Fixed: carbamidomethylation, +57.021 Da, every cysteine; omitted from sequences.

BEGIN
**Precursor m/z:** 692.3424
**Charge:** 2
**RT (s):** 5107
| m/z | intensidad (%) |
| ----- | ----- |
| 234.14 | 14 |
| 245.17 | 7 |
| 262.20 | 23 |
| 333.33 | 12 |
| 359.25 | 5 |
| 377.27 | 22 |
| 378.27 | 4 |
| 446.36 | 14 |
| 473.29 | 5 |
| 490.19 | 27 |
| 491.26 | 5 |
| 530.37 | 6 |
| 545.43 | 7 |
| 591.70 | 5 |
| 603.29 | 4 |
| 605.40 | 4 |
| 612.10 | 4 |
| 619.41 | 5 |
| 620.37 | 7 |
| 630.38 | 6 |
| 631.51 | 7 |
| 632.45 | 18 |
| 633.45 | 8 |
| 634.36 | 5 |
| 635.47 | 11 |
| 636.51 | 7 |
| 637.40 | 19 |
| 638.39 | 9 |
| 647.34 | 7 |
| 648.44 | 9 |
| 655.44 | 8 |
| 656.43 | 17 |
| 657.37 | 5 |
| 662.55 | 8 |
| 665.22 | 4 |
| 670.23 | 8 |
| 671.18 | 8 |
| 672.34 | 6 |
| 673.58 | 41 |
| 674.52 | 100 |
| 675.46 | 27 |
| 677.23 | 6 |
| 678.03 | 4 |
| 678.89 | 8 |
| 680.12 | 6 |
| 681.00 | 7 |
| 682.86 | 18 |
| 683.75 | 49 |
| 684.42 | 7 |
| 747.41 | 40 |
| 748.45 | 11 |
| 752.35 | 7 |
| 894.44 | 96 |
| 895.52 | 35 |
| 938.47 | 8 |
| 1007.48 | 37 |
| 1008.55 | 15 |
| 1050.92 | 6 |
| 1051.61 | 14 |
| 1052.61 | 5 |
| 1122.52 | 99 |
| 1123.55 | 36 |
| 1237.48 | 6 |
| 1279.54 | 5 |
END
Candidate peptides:
1. NFDLFDSVIADK	99%
Theoretical neutral mass: 1382.6718 Da
Explained intensity: 61%
Protein: Uncharacterized protein (BB_0238, O51254)
Position in protein: 152-163
Residues whose order the peaks leave open: F2-D3, A10-K12
Peak labels: a2 at 234.14, b2 or y2 at 262.20, y3 at 333.33, b3-H2O at 359.25, b3 at 377.27, b3 13C at 378.27, y4 at 446.36, b4-NH3 at 473.29, b4 at 490.19, b4 13C at 491.26, y5 at 545.43, b5-H2O at 619.41, b5-NH3 at 620.37, y6 at 632.45, y6 13C at 633.45, y11(2+) at 635.47, b5 at 637.40, b5 13C at 638.39, p-H2O(2+) at 683.75, y7 at 747.41, y7 13C at 748.45, b6 at 752.35, y8 at 894.44, y8 13C at 895.52, b8 at 938.47, y9 at 1007.48, y9 13C at 1008.55, b9 at 1051.61, b9 13C at 1052.61, y10 or b10 at 1122.52

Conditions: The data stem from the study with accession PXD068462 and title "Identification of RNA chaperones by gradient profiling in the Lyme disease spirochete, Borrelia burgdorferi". In terms of species, the sample is from Borreliella burgdorferi. Recorded for this sample: run type: fraction series; strain: B31-5A4; material: cell lysate; medium: BSK-II medium; extract: glycerol gradient 10-40% fraction; fraction: fraction 1. Cleaved with trypsin. Instrument: LTQ Orbitrap Velos; fragmentation: CID. Low-resolution MS/MS; allow 0.5 m/z on fragment masses.